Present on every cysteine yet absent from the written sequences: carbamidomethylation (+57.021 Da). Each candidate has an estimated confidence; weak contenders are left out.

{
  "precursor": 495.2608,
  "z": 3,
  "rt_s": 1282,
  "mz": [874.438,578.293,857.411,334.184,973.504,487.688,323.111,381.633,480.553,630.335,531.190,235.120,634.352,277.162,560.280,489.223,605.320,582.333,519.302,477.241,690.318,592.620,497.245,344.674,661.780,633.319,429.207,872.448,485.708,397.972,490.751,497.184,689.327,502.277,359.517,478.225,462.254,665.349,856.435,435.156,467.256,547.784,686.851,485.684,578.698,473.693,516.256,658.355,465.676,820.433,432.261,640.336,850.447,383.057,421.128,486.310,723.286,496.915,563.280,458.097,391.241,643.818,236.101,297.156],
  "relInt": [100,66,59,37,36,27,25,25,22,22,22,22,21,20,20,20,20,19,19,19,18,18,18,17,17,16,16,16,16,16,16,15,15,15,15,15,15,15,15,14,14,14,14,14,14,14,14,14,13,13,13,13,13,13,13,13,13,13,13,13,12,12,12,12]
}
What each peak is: y4 = 477.241 | y5 +T = 578.293 | y8 +PAQ = 874.438 | y9 +V = 973.504 | b10++ = 547.784 | y5-H2O = 560.280 | y6-NH3 = 689.327 | y6-H2O++ = 344.674 | y8-NH3 = 857.411 | y8-NH3++ = 429.207 | PAQ internal = 297.156 | PHV internal = 334.184 | PHVPA internal = 502.277 | PHVPAQ internal = 630.335
Match: LYPHVPAQTSNTR - 90%
PTMs: none
Molecular formula: C65H102N20O20
Error: +1.8 ppm
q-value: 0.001
Neutral mass: 1482.761 Da

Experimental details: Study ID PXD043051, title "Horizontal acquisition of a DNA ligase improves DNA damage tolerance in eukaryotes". The biological source of the sample is Adineta vaga. Sample details: material: whole animal soluble protein extract. Enzyme: trypsin. Measurements were performed with timsTOF Pro as the instrument.